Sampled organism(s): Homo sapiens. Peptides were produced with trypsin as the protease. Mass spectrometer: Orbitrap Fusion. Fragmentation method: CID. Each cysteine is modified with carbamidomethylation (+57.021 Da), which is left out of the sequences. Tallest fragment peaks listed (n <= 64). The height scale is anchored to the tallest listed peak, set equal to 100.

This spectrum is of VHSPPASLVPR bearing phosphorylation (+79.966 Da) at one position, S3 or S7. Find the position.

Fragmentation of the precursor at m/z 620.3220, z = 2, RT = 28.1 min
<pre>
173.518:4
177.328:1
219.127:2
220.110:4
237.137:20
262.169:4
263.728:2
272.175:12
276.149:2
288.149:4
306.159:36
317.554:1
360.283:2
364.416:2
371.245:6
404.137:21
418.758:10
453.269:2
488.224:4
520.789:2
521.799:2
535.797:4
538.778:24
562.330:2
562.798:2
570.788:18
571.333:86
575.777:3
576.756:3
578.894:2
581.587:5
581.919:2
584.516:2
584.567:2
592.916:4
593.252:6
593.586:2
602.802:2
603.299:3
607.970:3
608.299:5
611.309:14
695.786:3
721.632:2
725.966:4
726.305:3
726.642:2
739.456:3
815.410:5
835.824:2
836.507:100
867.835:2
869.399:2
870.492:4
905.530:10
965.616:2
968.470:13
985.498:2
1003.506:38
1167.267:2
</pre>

The modified residue is S3: VHS[+79.9663]PPASLVPR. Evidence: b3+ at 404.137, y8++ at 418.758 and y8+ at 836.507. Fits S3. Does not fit S7.

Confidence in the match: 99%
Assignments: 219.13 b2-H2O+ | 237.14 b2+ | 272.18 y2+ | 306.16 b3-H3PO4+ | 371.25 y3+ | 404.14 b3+ | 418.76 y8++ | 453.27 y9-H3PO4++ | 521.80 y10-H3PO4++ | 570.79 y10++ | 571.33 precursor-H3PO4++ | 739.46 y7+ | 836.51 y8+ | 869.40 b8+ | 870.49 b9-H3PO4+ | 905.53 y9-H3PO4+ | 968.47 b9+ | 985.50 y9-H2O+ | 1003.51 y9+